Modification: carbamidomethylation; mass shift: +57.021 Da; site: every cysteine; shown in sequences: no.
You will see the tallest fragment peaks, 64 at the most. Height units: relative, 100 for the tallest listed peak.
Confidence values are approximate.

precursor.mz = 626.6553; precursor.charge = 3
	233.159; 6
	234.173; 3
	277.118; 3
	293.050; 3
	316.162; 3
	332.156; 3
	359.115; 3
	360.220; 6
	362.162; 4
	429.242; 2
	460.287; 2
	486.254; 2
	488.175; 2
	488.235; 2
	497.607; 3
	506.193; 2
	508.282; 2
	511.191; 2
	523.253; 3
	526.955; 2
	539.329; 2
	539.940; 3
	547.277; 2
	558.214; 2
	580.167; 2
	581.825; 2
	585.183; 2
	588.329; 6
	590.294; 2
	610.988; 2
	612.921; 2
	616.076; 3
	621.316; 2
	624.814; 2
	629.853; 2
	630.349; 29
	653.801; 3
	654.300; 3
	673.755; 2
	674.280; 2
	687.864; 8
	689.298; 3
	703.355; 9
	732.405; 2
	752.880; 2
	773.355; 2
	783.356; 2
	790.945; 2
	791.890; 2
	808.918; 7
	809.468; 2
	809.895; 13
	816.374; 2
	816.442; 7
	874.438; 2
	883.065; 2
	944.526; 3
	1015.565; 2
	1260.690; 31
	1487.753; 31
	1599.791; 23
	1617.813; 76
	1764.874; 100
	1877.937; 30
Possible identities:
- IFENDPFAKLDQ(+0.98)VGVGK | 98%
Modifications: deamidation on Q12
Calculated mass: 1876.9571 Da
Mass error: -6.9 ppm
Intensity explained: 60%
Observed mass: 1876.944 Da
Stretches of unproven order: E3-N4, Q12-V13, G14-K17
Peak annotations:
ion	m/z
y16	1764.874
y15	1617.813
y12(2+)	630.349
y15-18	1599.791
y7	703.355
y13(2+)	687.864
y8	816.442
a2	233.159
y4	360.220
y6	588.329
internal FE	277.118
internal PFA	316.162
internal END	359.115
y15(3+)	539.940
y9	944.526
b9-17(2+)	523.253
internal KLDQ(+0.98)	486.254
internal FAKL	460.287
y11(2+)	581.825
y16-17(2+)	874.438
y10	1015.565
y10(2+)	508.282

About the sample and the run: Digestion: trypsin.